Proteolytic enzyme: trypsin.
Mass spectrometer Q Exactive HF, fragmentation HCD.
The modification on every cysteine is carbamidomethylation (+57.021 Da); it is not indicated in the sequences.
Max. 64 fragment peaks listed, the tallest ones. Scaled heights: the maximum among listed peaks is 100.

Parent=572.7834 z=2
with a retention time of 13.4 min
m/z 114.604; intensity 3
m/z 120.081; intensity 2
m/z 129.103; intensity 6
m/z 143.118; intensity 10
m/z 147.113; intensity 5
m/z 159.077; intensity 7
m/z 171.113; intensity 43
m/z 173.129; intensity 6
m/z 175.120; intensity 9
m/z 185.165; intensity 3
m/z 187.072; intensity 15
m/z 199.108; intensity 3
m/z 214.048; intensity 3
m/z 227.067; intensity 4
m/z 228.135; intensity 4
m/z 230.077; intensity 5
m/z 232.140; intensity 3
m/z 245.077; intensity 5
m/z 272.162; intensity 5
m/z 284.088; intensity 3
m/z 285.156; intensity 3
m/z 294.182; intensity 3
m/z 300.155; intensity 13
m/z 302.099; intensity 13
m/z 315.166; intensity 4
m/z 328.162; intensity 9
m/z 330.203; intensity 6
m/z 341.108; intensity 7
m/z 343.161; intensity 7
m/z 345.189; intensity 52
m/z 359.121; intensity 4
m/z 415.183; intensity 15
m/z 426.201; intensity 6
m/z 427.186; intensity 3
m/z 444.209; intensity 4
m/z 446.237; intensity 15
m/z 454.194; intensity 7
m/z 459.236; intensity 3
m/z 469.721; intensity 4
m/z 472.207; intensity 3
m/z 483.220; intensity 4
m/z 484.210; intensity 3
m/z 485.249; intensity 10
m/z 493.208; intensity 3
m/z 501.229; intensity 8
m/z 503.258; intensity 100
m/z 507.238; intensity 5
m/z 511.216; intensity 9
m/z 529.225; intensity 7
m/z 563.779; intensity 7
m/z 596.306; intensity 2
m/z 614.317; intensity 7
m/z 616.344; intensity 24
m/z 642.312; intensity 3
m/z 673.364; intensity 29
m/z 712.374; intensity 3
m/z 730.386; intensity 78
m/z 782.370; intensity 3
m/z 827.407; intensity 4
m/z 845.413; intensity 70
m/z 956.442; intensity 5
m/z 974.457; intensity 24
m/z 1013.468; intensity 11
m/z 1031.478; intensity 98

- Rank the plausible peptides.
  IGEDGGLGTP(ox)GR, probability 0.90

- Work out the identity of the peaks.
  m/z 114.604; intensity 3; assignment ?
m/z 120.081; intensity 2; assignment ?
m/z 129.103; intensity 6; assignment ?
m/z 143.118; intensity 10; assignment a2
m/z 147.113; intensity 5; assignment ?
m/z 159.077; intensity 7; assignment int. GT
m/z 171.113; intensity 43; assignment b2
m/z 173.129; intensity 6; assignment ?
m/z 175.120; intensity 9; assignment y1
m/z 185.165; intensity 3; assignment ?
m/z 187.072; intensity 15; assignment int. GE
m/z 199.108; intensity 3; assignment ?
m/z 214.048; intensity 3; assignment ?
m/z 227.067; intensity 4; assignment int. ED-H2O
m/z 228.135; intensity 4; assignment int. GGL
m/z 230.077; intensity 5; assignment int. DGG
m/z 232.140; intensity 3; assignment y2
m/z 245.077; intensity 5; assignment int. ED
m/z 272.162; intensity 5; assignment a3
m/z 284.088; intensity 3; assignment int. GED-H2O
m/z 285.156; intensity 3; assignment int. GGLG
m/z 294.182; intensity 3; assignment ?
m/z 300.155; intensity 13; assignment b3
m/z 302.099; intensity 13; assignment int. GED
m/z 315.166; intensity 4; assignment ?
m/z 328.162; intensity 9; assignment y3-NH3
m/z 330.203; intensity 6; assignment ?
m/z 341.108; intensity 7; assignment ?
m/z 343.161; intensity 7; assignment int. DGGL
m/z 345.189; intensity 52; assignment y3
m/z 359.121; intensity 4; assignment int. GEDG
m/z 415.183; intensity 15; assignment b4
m/z 426.201; intensity 6; assignment ?
m/z 427.186; intensity 3; assignment ?
m/z 444.209; intensity 4; assignment a5
m/z 446.237; intensity 15; assignment y4
m/z 454.194; intensity 7; assignment b5-H2O
m/z 459.236; intensity 3; assignment ?
m/z 469.721; intensity 4; assignment ?
m/z 472.207; intensity 3; assignment b5
m/z 483.220; intensity 4; assignment ?
m/z 484.210; intensity 3; assignment ?
m/z 485.249; intensity 10; assignment y5-H2O
m/z 493.208; intensity 3; assignment ?
m/z 501.229; intensity 8; assignment a6
m/z 503.258; intensity 100; assignment y5
m/z 507.238; intensity 5; assignment y11-H2O^2
m/z 511.216; intensity 9; assignment b6-H2O
m/z 529.225; intensity 7; assignment b6
m/z 563.779; intensity 7; assignment precursor-H2O^2
m/z 596.306; intensity 2; assignment ?
m/z 614.317; intensity 7; assignment a7
m/z 616.344; intensity 24; assignment y6
m/z 642.312; intensity 3; assignment b7
m/z 673.364; intensity 29; assignment y7
m/z 712.374; intensity 3; assignment y8-H2O
m/z 730.386; intensity 78; assignment y8
m/z 782.370; intensity 3; assignment b9-H2O
m/z 827.407; intensity 4; assignment y9-H2O
m/z 845.413; intensity 70; assignment y9
m/z 956.442; intensity 5; assignment y10-H2O
m/z 974.457; intensity 24; assignment y10
m/z 1013.468; intensity 11; assignment y11-H2O
m/z 1031.478; intensity 98; assignment y11

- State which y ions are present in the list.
  y1, y2, y3, y4, y5, y6, y7, y8, y9, y10 and y11.

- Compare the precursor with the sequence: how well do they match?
  The theoretical value, m/z 572.7833, yields a relative error of +0.2 ppm.